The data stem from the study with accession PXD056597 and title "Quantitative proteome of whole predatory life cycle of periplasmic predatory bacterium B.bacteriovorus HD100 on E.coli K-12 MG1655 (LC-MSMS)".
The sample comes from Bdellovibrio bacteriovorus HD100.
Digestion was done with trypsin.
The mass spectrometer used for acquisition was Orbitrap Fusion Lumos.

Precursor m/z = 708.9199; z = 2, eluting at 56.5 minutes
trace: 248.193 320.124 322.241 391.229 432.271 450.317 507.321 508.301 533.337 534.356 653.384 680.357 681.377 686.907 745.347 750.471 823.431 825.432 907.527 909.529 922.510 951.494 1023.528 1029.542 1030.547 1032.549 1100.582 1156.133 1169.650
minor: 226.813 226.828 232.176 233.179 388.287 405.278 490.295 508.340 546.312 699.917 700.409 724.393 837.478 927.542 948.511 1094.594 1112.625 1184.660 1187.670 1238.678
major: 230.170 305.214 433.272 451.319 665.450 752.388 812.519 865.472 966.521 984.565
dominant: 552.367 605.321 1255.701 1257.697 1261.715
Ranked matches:
1. [+304.2071]-QGDFITK[+304.2071] (confidence 0.99)
Chemical formula: C52[13C]14H107N11[15N]4O18; Intensity explained: 58%; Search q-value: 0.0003; Source protein: Uncharacterized protein (Bd0086, Q6MRJ3); Precursor neutral mass: 1415.825 Da; Order not shown by the fragments: none
Fragment matches: y1 451.319; y2 552.367; y3 665.450; y4 812.519; y5 927.542; y6 984.565; b1 433.272; b2 490.295; b3 605.321; b4 752.388; b5 865.472; b6 966.521; y2-H2O 534.356; y5-H2O 909.529; b6-H2O 948.511; a1 405.278; a4 724.393; a5 837.478; parent-H2O^2+ 699.917; parent-NH3^2+ 700.409; int. GDF 320.124; tag ion 305.214